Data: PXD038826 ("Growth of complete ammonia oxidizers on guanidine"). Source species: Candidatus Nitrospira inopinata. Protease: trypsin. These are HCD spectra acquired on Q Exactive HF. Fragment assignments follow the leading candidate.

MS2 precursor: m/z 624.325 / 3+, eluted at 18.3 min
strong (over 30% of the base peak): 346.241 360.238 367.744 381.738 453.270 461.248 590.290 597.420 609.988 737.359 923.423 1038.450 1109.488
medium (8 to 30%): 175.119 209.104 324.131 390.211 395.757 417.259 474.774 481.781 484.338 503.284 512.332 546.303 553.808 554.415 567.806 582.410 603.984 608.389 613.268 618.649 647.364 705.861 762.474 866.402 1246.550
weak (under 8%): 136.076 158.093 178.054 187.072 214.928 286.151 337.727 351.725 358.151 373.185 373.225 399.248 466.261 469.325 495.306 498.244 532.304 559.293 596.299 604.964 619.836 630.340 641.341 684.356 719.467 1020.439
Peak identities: {"175.119": "y1 +R", "390.211": "y3 +SQ", "461.248": "y4 +A", "590.290": "y5 +E", "737.359": "y6 +F", "866.402": "y7 +E", "923.423": "y8 +G", "1038.450": "y9 +D", "1109.488": "y10 +A", "1246.550": "y11 +H", "399.248": "b3 +RAK(+43.01)", "512.332": "b4 +I", "762.474": "b6 +IH", "381.738": "b6 2+", "417.259": "b7 2+ +A", "474.774": "b8 2+ +D", "503.284": "b9 2+ +G", "567.806": "b10 2+ +E", "641.341": "b11 2+ +F", "705.861": "b12 2+ +E", "158.093": "y1-NH3", "286.151": "y2-NH3", "373.185": "y3-NH3", "1020.439": "y9-H2O", "495.306": "b4-NH3", "608.389": "b5-NH3", "373.225": "b6-NH3 2+", "466.261": "b8-NH3 2+", "559.293": "b10-NH3 2+", "484.338": "a4", "618.649": "parent-NH3 3+", "187.072": "internal AD", "209.104": "internal HA", "324.131": "internal HAD"}
Match: RAK(+43.01)IIHADGEFEASQR (80%) or (+43.01)-RAKIIHADGEFEASQR (10%)
Too few site-determining ions to place the modification firmly.
Species: Candidatus Nitrospira